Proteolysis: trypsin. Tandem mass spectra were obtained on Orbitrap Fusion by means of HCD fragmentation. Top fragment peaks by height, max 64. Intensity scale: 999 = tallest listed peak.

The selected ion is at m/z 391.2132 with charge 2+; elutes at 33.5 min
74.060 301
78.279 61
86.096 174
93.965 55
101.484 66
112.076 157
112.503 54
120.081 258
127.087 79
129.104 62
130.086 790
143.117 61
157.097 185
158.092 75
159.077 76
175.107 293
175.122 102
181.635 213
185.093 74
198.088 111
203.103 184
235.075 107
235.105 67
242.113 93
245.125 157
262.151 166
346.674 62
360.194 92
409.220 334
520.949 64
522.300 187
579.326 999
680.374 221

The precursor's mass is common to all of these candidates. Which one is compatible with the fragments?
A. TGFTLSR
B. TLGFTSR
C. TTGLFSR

Candidate C: TTGLFSR.

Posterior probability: 99%
Assignments:
mz,ion
74.060,a1
86.096,immonium L/I
120.081,immonium F
158.092,y1-NH3
159.077,internal TG
175.107,a2
175.122,y1
185.093,b2-H2O
203.103,b2
242.113,b3-H2O
245.125,y2-NH3
262.151,y2
409.220,y3
522.300,y4
579.326,y5
680.374,y6